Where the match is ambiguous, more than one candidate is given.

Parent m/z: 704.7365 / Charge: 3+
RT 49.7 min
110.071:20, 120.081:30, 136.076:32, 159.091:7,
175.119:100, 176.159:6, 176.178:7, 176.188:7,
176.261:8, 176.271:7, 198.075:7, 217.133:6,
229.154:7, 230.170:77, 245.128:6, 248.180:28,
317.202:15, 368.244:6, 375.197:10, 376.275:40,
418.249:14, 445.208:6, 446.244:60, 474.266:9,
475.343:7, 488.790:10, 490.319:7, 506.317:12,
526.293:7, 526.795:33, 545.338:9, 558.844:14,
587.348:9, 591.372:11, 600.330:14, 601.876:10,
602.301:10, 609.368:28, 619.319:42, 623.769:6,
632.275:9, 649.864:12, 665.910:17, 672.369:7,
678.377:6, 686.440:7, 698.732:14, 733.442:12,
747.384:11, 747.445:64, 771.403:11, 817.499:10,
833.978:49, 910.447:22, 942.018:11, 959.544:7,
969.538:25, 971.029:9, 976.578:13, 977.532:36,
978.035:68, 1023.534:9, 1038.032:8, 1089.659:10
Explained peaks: 175.119 -> y1 +R, 375.197 -> y3 +AE, 619.319 -> y5 +PF, 976.578 -> y6 +K(+229.16), 488.790 -> y6²⁺, 1089.659 -> y7 +I, 545.338 -> y7²⁺, 601.876 -> y8²⁺ +L, 833.978 -> y12²⁺, 317.202 -> b1 +(+229.16)-S, 446.244 -> b2 +E, 747.384 -> b5 +PFG, 910.447 -> b6 +Y, 1023.534 -> b7 +L, 747.445 -> b9²⁺ +IK(+229.16), 969.538 -> b13²⁺, 959.544 -> y6-NH3, 418.249 -> a2, 698.732 -> precursor-H2O³⁺, 217.133 -> int. PF-CO, 245.128 -> int. PF, 445.208 -> int. PFAE, 120.081 -> F immonium, 136.076 -> Y immonium, 230.170 -> intact tag
Plausible peptides:
- (+229.16)-SEPFGYLIK(+229.16)PFAER (prob. 99%)
Mods: a TMT 6/10/11-plex tag on the N-terminus and a TMT 6/10/11-plex tag on K9 | Formula: C95[13C]8H156N20[15N]2O25 | Monoisotopic mass: 2111.1821 Da | Intensity explained: 55% | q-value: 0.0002 | Taxon: Oceanidesulfovibrio marinus | Measured neutral mass: 2111.188 Da | Stretches of unproven order: P3-G5, P10-F11, A12-E13

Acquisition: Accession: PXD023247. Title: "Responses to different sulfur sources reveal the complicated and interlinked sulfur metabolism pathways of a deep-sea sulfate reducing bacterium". Sample source (organism): Oceanidesulfovibrio marinus. The sample: run type: fraction series; strain: CS1; material: cells. The proteins were cleaved with trypsin. Instrument and fragmentation method: Q Exactive Plus, HCD.